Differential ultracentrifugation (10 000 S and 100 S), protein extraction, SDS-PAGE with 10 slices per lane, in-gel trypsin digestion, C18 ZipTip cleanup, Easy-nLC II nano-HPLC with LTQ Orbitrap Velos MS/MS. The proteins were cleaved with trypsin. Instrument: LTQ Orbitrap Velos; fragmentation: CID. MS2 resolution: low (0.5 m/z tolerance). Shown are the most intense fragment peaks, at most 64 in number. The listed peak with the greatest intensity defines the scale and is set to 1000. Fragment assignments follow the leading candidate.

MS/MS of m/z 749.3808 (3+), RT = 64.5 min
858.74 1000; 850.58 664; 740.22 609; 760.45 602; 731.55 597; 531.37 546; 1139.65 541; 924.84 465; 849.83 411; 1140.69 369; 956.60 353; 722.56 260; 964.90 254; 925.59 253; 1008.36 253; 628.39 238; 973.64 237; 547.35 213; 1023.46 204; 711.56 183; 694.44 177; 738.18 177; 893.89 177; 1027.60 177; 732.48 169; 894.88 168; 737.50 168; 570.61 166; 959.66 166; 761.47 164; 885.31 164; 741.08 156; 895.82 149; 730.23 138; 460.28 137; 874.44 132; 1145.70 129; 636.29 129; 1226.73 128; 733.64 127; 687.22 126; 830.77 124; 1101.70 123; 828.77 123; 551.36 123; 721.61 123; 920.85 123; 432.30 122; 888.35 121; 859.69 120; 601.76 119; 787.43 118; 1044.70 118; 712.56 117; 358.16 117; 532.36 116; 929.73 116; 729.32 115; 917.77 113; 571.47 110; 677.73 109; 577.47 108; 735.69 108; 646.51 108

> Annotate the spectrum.
  432.30 y4
  547.35 y5 +D
  646.51 y6 +V
  760.45 y7 +N
  973.64 y9 +NV
  1044.70 y10 +A
  1145.70 y11 +T
  858.74 y16++
  929.73 y18++ +AA
  460.28 b5
  531.37 b6 +A
  551.36 b11++
  601.76 b12++ +T
  694.44 b14++ +AN
  850.58 b17++ +VNV
  964.90 y19++ or b19++
  1027.60 y10-NH3 or b21-H2O++
  532.36 b6 M+1
  761.47 y7 M+1

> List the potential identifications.
* IGFAAAPMENVTANVNVDLSGR (confident)

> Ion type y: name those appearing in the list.
y4, y5, y6, y7, y9, y10, y11, y16 and y18.

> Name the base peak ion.
The annotation at m/z 858.74 is y16++, which stands for the last 16 residues (PMENVTANVNVDLSGR), charge 2+.